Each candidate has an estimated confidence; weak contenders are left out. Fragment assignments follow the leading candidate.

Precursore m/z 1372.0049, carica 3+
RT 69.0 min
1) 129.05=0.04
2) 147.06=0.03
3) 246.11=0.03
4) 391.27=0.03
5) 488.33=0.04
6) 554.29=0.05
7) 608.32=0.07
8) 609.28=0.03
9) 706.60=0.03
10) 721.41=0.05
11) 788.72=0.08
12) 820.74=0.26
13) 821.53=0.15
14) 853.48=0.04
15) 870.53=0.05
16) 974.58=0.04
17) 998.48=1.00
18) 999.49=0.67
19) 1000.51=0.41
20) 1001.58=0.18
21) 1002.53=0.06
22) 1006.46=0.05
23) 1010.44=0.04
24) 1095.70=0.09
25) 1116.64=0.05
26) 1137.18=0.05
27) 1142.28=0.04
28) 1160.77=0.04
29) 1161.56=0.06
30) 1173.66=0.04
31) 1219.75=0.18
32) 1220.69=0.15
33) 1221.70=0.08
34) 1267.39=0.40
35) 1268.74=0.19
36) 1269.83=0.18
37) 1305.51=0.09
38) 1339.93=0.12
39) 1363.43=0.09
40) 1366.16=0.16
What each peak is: 147.06 [y(1) +K] | 246.11 [y(2) +V] | 488.33 [y(4) +LE] | 870.53 [y(8)] | 998.48 [y(9) +K] | 1095.70 [y(10) +P] | 1267.39 [y(34) 3+] | 608.32 [b(6)] | 1010.44 [b(18) 2+] | 1116.64 [b(20) 2+ +VI] | 129.05 [y(1)-H2O] | 853.48 [y(8)-NH3] | 609.28 [b(6) 13C] | 999.49 [y(9) 13C]
Top candidate: LSNPPVENSSYKNDDDEDVIILEENSTPKPAVDLEVK as its M+1 isotope
P(correct): 0.55
Other contenders: LSN[+0.9840]PPVENSSYKNDDDEDVIILEENSTPKPAVDLEVK (prob. 0.10); LSNPPVENSSYKNDDDEDVIILEEN[+0.9840]STPKPAVDLEVK (prob. 0.10); LSNPPVENSSYKN[+0.9840]DDDEDVIILEENSTPKPAVDLEVK (prob. 0.05); anything else (prob. 0.20)
Neutral mass: 4112.993 Da (M+1 peak)

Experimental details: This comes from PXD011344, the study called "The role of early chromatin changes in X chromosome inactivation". Species sampled: Mus musculus. Conditions of this sample: strain: TX1072 female embryonic stem cell line or derived clone; material: embryonic stem cell nuclear extract; extract: anti-FLAG immunoprecipitation, on-bead digest. Digestion enzyme: trypsin. The instrument was Orbitrap Fusion, and the fragmentation method was HCD. Fragment m/z values are accurate only to about 0.5.